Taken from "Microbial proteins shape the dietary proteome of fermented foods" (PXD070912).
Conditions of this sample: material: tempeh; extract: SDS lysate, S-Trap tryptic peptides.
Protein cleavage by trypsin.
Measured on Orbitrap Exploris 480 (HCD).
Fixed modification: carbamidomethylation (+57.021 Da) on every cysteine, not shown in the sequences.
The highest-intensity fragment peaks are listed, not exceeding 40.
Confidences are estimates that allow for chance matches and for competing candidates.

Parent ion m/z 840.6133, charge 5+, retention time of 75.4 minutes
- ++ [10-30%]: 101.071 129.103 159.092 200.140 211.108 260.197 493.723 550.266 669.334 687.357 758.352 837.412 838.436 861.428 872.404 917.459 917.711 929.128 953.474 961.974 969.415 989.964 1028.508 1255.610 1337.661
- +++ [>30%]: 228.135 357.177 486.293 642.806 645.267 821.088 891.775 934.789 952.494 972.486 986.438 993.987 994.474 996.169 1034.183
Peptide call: LNECQLNNLNALEPDHRVESEGGLIQTW[Oxidation]NSQHPELK (confidence 35%) / another sequence or form (confidence 65%)
Precursor neutral mass: 4198.030 Da
Annotation: 101.071 is immonium Q | 129.103 is y1-H2O | 159.092 is immonium W | 200.140 is a2 | 211.108 is b2-NH3 | 228.135 is b2 | 260.197 is y2 | 357.177 is b3 | 486.293 is y4 | 645.267 is b5 | 758.352 is b6 | 821.088 is y21^3+ | 838.436 is y7 | 872.404 is b7 | 891.775 is y23^3+ | 934.789 is y24^3+ | 952.494 is y8 | 961.974 is y17-NH3^2+ | 969.415 is b8-NH3 | 972.486 is y25^3+ | 986.438 is b8 | 996.169 is y26^3+ | 1034.183 is y27^3+ | 1255.610 is y10